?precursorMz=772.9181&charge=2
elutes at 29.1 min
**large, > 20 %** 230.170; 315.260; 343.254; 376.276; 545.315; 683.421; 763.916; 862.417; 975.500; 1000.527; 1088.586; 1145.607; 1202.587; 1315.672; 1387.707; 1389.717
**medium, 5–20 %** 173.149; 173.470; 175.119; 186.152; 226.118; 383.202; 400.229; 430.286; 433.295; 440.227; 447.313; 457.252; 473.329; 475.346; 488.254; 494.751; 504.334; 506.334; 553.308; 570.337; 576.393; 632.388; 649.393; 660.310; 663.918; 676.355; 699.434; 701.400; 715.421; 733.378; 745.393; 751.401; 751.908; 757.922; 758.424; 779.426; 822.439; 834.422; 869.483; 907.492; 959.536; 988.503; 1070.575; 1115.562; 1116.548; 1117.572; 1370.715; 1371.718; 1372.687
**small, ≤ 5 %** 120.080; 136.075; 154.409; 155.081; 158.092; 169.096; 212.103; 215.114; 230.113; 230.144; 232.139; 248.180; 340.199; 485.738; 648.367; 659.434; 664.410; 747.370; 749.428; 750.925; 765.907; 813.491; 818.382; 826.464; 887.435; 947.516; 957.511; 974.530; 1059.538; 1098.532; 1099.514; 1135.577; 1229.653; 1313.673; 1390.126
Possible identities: {"[TMT6plex]-LSDMGELLGPAGR": "99%"}
Modifications: a TMT 6/10/11-plex tag on the N-terminus
Elemental formula: C63[13C]4H114N17[15N]O21S
Theoretical neutral mass: 1543.8231 Da
Error: -1.0 ppm
Bond coverage: 11 of 12
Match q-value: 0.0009
Species: Chlamydomonas reinhardtii
Measured neutral mass: 1543.822 Da
Residues whose order the peaks leave open: P10-A11
Annotated peaks: [(175.119, "y1"), (232.139, "y2"), (400.229, "y4"), (457.252, "y5"), (570.337, "y6"), (683.421, "y7"), (869.483, "y9"), (1000.527, "y10"), (1115.562, "y11"), (1202.587, "y12"), (343.254, "b1"), (430.286, "b2"), (545.315, "b3"), (676.355, "b4"), (733.378, "b5"), (862.417, "b6"), (975.500, "b7"), (1088.586, "b8"), (1145.607, "b9"), (1370.715, "b12"), (158.092, "y1-NH3"), (215.114, "y2-NH3"), (383.202, "y4-NH3"), (440.227, "y5-NH3"), (553.308, "y6-NH3"), (1098.532, "y11-NH3"), (1070.575, "b8-H2O"), (315.260, "a1"), (834.422, "a6"), (763.916, "p-H2O²⁺"), (155.081, "int GP"), (169.096, "int PA"), (226.118, "int GPA"), (230.170, "cleaved tag"), (1371.718, "b12 iso1")]

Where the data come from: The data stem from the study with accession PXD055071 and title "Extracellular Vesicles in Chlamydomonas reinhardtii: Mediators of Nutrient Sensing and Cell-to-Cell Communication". The sample was sourced from Chlamydomonas reinhardtii. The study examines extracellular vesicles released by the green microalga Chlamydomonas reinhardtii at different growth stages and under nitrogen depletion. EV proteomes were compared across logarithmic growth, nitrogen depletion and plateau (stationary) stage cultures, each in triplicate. The sample: material: extracellular vesicles from culture medium. Digestion was done with trypsin. Spectra were acquired by HCD fragmentation; the instrument was Orbitrap Fusion.